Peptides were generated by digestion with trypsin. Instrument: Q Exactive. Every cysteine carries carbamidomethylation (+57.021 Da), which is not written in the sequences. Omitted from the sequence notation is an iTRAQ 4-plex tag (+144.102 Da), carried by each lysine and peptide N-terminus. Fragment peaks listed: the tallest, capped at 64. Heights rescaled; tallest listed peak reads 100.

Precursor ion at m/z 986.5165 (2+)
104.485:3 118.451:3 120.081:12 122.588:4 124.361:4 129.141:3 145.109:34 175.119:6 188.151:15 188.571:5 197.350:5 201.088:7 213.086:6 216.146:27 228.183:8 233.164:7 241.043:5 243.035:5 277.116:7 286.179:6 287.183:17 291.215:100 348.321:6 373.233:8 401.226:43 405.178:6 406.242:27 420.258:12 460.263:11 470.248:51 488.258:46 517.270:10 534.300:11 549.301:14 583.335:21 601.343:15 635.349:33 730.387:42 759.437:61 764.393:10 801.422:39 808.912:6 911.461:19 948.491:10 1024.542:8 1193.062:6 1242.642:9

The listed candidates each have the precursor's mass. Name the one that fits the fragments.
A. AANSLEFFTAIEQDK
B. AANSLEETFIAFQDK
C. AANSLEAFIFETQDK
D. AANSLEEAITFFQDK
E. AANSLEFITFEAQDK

Answer: C
The counts of b and y ions that match are 11 for A, 10 for B, 16 for C, 10 for D and 10 for E.

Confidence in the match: almost certain, 99%
Annotated peaks: y1+ +K (291.22); y2+ +D (406.24); y3+ +Q (534.30); y4+ +T (635.35); y5+ +E (764.39); y6+ +F (911.46); y7+ +I (1024.54); y9+ +AF (1242.64); b1+ +A (216.15); b2+ +A (287.18); b3+ +N (401.23); b4+ +S (488.26); b5+ +L (601.34); b6+ +E (730.39); b7+ +A (801.42); b8+ +F (948.49); y3-NH3+ (517.27); b4-H2O+ (470.25); b5-H2O+ (583.34); a1+ (188.15); a3+ (373.23); a4+ (460.26); internal EA (201.09); internal FE (277.12); immonium F (120.08); tag ion (145.11)